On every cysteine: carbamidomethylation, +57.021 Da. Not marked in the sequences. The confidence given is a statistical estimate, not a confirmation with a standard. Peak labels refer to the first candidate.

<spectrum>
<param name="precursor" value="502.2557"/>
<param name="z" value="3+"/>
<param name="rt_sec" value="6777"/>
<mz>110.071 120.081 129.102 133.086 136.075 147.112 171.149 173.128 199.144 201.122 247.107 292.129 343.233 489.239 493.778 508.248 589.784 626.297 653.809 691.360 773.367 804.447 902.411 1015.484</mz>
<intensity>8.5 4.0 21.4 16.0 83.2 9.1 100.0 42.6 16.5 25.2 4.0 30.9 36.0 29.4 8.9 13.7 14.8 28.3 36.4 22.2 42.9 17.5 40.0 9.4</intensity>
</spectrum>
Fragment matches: [(110.071, "Imm-H"), (120.081, "Imm-F"), (136.075, "Imm-Y"), (171.149, "a2"), (199.144, "b2"), (292.129, "int(GAY)"), (489.239, "y5"), (508.248, "y9++"), (589.784, "y10++"), (626.297, "y6"), (653.809, "y12++"), (773.367, "y7"), (902.411, "y8"), (1015.484, "y9")]
Hits: {"VVGAYLEFHGEGAR": "99%"}
Mods: none; Formula: C68H101N19O20; Calculated mass: 1503.7470 Da; Explained intensity: 69%; Cleavages seen: 7 of 13; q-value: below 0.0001; Protein: aconitate hydratase (acnA-II, Q88KF4); Residues: 268-281; Taxon: Pseudomonas putida; Neutral mass: 1503.745 Da; Residues the ladder does not order: G3-A4, G10-R14

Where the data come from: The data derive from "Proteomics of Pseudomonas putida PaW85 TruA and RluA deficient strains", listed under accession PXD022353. The biological source of the sample is Pseudomonas putida KT2440. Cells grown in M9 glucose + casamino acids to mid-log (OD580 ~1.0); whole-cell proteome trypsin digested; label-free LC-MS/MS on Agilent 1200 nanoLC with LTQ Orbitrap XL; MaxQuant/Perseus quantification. Sample details: strain: PaW85 (KT2440 isogenic); material: whole cells; genotype: rluA deletion; medium: M9 glucose + casamino acids; time: mid-log phase. Protease: trypsin. Tandem mass spectra were obtained on LTQ Orbitrap XL.